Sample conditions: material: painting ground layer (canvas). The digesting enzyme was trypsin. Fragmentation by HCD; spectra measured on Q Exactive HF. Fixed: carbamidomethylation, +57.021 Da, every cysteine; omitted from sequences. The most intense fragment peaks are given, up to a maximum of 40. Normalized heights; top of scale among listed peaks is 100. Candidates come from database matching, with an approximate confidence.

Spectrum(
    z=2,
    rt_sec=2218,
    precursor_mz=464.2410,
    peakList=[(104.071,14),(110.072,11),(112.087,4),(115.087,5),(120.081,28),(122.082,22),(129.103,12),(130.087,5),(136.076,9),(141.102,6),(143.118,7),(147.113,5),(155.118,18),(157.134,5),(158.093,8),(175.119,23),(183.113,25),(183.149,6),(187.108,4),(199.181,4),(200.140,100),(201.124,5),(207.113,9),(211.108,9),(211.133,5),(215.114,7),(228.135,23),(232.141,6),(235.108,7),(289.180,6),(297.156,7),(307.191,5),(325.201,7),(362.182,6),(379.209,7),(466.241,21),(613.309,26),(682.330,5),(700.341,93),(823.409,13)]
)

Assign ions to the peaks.
mz,ion
200.140,a2
700.341,y6
120.081,F immonium
613.309,y5
183.113,int. LS-H2O
175.119,y1
228.135,b2
466.241,y4
211.108,b2-NH3
207.113,int. SF-CO
158.093,y1-NH3
235.108,int. SF
379.209,y3
297.156,b3-H2O
215.114,y2-NH3
232.141,y2
362.182,y3-NH3
682.330,y6-H2O
201.124,int. LS
112.087,R-NH3 immonium

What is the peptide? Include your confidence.
  NLSFSFGR - 99%

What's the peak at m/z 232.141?
The ion y2 gives the peak at m/z 232.141; it corresponds to the last 2 residues (GR), charge 1+.

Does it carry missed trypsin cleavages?
No.